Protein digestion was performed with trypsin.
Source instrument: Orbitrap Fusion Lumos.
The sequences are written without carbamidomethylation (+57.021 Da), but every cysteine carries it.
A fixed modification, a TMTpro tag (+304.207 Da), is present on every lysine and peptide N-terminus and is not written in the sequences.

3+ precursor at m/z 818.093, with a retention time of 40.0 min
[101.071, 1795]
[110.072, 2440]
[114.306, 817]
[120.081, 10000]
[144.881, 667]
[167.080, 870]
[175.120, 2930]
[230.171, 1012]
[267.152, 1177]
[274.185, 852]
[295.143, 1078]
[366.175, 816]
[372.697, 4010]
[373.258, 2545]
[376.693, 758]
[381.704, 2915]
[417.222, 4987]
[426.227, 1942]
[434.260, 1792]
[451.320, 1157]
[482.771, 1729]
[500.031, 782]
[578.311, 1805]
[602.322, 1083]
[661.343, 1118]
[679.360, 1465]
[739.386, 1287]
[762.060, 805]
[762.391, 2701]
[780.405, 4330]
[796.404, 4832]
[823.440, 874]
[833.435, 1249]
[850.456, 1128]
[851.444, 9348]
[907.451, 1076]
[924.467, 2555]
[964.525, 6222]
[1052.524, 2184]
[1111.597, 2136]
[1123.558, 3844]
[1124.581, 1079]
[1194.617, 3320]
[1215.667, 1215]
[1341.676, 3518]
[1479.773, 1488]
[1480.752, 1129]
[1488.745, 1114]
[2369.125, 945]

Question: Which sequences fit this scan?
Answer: ESGTTALFFAAQQGHNDVVR
Certainty: very high
Could also be: none in contention

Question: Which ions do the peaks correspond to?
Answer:
175.120  y1+
274.185  y2+
373.258  y3+
602.322  y5+
739.386  y6+
796.404  y7+
924.467  y8+
1052.524  y9+
1123.558  y10+
1194.617  y11+
1341.676  y12+
1488.745  y13+
434.260  b1+
578.311  b3+
679.360  b4+
780.405  b5+
851.444  b6+
964.525  b7+
1111.597  b8+
907.451  y8-NH3+
661.343  b4-H2O+
762.391  b5-H2O+
833.435  b6-H2O+
295.143  FF internal
101.071  immonium Q
110.072  immonium H
120.081  immonium F

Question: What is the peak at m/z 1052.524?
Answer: Peak at m/z 1052.524, assigned y9+: the last 9 residues (QQGHNDVVR), charge 1+.

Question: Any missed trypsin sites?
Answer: Missed sites: 0.

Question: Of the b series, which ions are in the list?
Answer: b1, b3, b4, b5, b6, b7 and b8.

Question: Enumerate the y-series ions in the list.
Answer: y1, y2, y3, y5, y6, y7, y8, y9, y10, y11, y12 and y13.